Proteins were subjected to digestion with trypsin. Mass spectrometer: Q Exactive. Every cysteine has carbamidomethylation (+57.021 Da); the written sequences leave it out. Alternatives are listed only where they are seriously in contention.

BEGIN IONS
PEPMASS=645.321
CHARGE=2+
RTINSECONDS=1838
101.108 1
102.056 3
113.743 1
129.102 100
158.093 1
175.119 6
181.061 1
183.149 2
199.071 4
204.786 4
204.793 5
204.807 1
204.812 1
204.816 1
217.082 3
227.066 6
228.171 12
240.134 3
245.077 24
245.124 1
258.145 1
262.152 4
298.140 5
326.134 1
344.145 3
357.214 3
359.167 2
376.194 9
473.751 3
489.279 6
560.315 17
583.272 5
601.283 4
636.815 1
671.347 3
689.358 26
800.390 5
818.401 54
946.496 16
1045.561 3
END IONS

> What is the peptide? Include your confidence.
EDVKEEAINSR (confident, 99%)

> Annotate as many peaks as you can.
101.11 = immonium K, 102.06 = a1+, 158.09 = y1-NH3+, 175.12 = y1+, 217.08 = a2+, 227.07 = b2-H2O+, 228.17 = VK internal, 240.13 = KE-H2O internal, 245.08 = b2+, 245.12 = y2-NH3+, 258.15 = KE internal, 262.15 = y2+, 326.13 = b3-H2O+, 344.15 = b3+, 357.21 = VKE internal, 359.17 = y3-NH3+, 376.19 = y3+, 473.75 = y8++, 489.28 = y4+, 560.32 = y5+, 583.27 = b5-H2O+, 601.28 = b5+, 671.35 = y6-H2O+, 689.36 = y6+, 800.39 = y7-H2O+, 818.40 = y7+, 946.50 = y8+, 1045.56 = y9+

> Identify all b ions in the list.
b2, b3 and b5.

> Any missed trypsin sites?
Total missed: 1 (after K4).

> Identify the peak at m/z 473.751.
mz=473.751; ion=y8++; description=the last 8 residues (KEEAINSR), charge 2+

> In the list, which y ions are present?
y1, y2, y3, y4, y5, y6, y7, y8 and y9.